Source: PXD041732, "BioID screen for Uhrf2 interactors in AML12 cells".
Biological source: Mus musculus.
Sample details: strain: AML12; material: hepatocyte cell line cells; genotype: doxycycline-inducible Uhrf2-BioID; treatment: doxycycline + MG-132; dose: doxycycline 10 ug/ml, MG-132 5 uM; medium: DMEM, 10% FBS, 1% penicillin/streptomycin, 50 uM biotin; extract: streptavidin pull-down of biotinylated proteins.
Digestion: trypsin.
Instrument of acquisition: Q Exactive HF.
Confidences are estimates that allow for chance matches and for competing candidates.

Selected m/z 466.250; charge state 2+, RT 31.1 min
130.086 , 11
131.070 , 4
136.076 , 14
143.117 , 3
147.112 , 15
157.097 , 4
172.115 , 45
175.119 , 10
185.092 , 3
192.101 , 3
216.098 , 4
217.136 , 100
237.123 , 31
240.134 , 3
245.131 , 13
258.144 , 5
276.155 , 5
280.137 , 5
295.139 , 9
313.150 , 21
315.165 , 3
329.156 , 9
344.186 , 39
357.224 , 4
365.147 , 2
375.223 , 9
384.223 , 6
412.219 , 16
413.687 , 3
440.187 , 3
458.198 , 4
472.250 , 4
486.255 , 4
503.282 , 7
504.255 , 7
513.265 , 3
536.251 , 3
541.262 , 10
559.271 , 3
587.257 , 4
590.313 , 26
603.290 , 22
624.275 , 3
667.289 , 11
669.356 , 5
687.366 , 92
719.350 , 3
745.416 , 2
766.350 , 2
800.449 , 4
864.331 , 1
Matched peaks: {"147.112": "y1", "276.155": "y2", "375.223": "y3", "503.282": "y4", "590.313": "y5", "687.366": "y6", "344.186": "y6^2", "800.449": "y7", "245.131": "b2", "130.086": "y1-NH3", "258.144": "y2-H2O", "486.255": "y4-NH3", "669.356": "y6-H2O", "217.136": "a2", "157.097": "internal-PS-CO", "185.092": "internal-PS", "216.098": "internal-SQ", "295.139": "internal-PSQ-H2O", "313.150": "internal-PSQ", "315.165": "internal-SQV", "412.219": "internal-PSQV", "541.262": "internal-PSQVE"}
Putative peptide: MLPSQVEK [99%]
Elemental formula: C40H70N10O13S
Matched intensity: 65%
Backbone bonds with an ion: 7 of 7
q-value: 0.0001
Source protein: Holliday junction recognition protein (Hjurp, Q6PG16)
Residues: 398-405
Protein's organism: Mus musculus
Residues the ladder does not order: none